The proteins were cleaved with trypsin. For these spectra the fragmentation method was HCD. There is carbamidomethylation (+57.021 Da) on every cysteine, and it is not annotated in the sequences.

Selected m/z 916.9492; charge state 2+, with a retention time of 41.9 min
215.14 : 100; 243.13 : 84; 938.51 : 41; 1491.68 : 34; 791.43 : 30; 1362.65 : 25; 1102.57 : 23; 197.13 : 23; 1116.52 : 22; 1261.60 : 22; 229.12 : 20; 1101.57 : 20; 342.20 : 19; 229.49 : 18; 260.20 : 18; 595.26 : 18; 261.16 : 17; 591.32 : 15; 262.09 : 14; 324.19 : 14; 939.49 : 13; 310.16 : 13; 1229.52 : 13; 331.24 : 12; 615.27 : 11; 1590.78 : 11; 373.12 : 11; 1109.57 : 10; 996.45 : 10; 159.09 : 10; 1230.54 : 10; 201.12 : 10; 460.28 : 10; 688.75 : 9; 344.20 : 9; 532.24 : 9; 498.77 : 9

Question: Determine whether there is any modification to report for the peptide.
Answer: No, none to report.

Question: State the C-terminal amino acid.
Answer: Lysine (K)

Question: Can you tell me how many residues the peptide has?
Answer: 15 residues long.

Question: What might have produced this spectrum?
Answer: ELVETCYFSLMEAIK 0.99

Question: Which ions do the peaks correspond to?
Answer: 201.12 -> int(SL) | 215.14 -> a2+ | 229.12 -> int(VE) | 243.13 -> b2+ | 260.20 -> y2+ | 262.09 -> int(TC) | 324.19 -> b3-H2O+ | 331.24 -> y3+ | 342.20 -> b3+ | 460.28 -> y4+ | 591.32 -> y5+ | 791.43 -> y7+ | 938.51 -> y8+ | 1101.57 -> y9+ | 1102.57 -> y9+ M+1 | 1261.60 -> y10+ | 1362.65 -> y11+ | 1491.68 -> y12+ | 1590.78 -> y13+

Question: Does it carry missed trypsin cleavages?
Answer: None.